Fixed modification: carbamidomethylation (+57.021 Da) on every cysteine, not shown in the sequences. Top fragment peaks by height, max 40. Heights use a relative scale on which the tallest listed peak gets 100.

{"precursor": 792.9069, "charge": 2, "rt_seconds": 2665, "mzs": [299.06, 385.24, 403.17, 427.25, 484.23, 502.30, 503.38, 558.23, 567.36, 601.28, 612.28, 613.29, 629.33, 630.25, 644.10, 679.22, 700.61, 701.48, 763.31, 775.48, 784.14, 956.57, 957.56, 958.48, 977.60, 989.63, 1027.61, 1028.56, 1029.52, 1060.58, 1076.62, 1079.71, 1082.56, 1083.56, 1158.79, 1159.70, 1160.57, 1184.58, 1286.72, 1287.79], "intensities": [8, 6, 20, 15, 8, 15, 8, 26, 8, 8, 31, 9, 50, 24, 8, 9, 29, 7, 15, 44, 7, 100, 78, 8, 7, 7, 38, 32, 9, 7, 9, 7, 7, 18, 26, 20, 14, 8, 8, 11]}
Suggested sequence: NALQMAPEEVAGQVK
Assignment confidence: 0.99
Not ruled out: nothing close
PTMs: none
Error: +0.9 ppm
Explained intensity: 72%
Backbone bonds with an ion: 6 of 14
From protein: NADH-quinone oxidoreductase subunit F (H641_05903, U1FA80)
Precursor neutral mass: 1583.799 Da
What each peak is: b3 299.06, b4 427.25, y5-H2O 484.23, y5 502.30, b5 558.23, b6-NH3 612.28, b6-NH3 iso1 613.29, b6 629.33, b6 iso1 630.25, y12^2+ 644.10, y13^2+ 700.61, parent-H2O^2+ 784.14, y9 956.57, y9 iso1 957.56, y10 1027.61, y10 iso1 1028.56, b10 1083.56, y11 1158.79, y11 iso1 1159.70, y12 1286.72

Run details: The sample was taken from Cutibacterium granulosum DSM 20700. The digest was prepared with trypsin. How were the spectra acquired? On Orbitrap Fusion Lumos, using CID. The fragment scans are low resolution (about ±0.5 m/z).